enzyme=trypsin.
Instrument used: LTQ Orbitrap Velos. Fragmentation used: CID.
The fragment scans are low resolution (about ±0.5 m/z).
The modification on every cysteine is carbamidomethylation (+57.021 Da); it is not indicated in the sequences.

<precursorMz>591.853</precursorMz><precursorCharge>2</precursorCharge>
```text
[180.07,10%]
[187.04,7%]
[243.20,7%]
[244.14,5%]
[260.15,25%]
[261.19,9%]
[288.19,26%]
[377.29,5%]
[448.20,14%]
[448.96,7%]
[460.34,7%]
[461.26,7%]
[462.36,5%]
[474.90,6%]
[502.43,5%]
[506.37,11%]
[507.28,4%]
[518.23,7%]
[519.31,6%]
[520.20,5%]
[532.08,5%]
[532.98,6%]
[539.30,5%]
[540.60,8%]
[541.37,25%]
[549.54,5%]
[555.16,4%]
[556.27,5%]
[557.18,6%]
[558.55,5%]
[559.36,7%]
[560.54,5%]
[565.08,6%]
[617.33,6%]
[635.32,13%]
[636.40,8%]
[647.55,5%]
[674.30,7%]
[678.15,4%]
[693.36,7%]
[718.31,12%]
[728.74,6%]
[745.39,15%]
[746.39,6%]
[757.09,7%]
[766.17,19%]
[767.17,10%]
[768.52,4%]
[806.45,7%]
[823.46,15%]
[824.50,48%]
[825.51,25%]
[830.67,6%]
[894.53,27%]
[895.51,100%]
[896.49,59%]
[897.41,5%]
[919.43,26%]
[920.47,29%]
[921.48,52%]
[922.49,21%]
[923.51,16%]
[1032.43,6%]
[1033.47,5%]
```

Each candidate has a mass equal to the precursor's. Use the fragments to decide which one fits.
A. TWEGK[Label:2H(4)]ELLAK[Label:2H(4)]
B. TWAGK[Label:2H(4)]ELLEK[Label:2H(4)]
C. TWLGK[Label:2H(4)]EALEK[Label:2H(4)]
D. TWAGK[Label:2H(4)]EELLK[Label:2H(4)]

Selected: D, TWAGK[Label:2H(4)]EELLK[Label:2H(4)].

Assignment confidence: secure
Peak identities: y3 = 377.29, y4 = 506.37, y5 = 635.32, y7 = 824.50, y8 = 895.51, y8^2 = 448.20, y9^2 = 541.37, b2 = 288.19, b8 = 919.43, b9 = 1032.43, y5-18 = 617.33, a2 = 260.15, y4+i = 507.28, y7+i = 825.51, y8+i = 896.49, b9+i = 1033.47